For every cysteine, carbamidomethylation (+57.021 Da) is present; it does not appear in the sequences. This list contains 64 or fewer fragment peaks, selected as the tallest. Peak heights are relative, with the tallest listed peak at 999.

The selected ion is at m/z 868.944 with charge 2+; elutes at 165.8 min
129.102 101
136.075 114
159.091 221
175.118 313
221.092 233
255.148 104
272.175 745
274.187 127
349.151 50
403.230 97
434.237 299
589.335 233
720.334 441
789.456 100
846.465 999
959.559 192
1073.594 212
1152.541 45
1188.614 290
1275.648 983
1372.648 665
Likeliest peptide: YGAGLSDNLGSLSVEVR (0.99)
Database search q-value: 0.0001
Ion assignments:
175.118  y1
274.187  y2
403.230  y3
589.335  y5
789.456  y7
846.465  y8
959.559  y9
1073.594  y10
1188.614  y11
1275.648  y12
221.092  b2
349.151  b4
136.075  Y immonium

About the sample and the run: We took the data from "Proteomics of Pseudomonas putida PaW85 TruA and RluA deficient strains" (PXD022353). The analysed material came from Pseudomonas putida KT2440. Sample conditions: strain: PaW85 (KT2440 isogenic); material: whole cells; genotype: truA deletion; medium: M9 glucose + casamino acids; time: mid-log phase. Digestion was done with trypsin. MS/MS acquired on LTQ Orbitrap XL.